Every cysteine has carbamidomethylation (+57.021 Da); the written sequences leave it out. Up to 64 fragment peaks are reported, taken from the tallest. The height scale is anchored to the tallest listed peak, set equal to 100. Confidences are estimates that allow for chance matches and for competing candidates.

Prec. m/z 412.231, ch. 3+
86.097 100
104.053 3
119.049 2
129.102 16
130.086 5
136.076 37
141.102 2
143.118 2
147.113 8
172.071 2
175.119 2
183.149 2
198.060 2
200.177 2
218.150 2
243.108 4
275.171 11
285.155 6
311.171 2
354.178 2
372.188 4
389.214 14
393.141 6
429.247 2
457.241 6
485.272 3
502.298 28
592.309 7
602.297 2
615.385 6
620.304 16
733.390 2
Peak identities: 147.113 y1 +K, 218.150 y2 +A, 275.171 y3 +G, 389.214 y4 +N, 502.298 y5 +L, 615.385 y6 +I, 457.241 b5, 620.304 b6 +Y, 733.390 b7 +I, 129.102 y1-18, 130.086 y1-17, 372.188 y4-17, 485.272 y5-17, 602.297 b6-18, 200.177 a2, 429.247 a5, 592.309 a6, 172.071 internal NG, 243.108 internal NGA, 285.155 internal LNG, 393.141 internal DGGY, 86.097 imm L/I, 136.076 imm Y
ID: KVDGGYILNGAK (confidence 99%)
Modifications: none | Calculated mass: 1233.6717 Da | Cleavages seen: 7 of 11 | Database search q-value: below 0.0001 | Residues whose order the peaks leave open: K1-G5

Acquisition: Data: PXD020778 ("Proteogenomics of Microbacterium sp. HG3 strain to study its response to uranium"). The analysed material came from Microbacterium sp. Sample conditions: strain: HG3. Digest: trypsin. The data come from Q Exactive HF.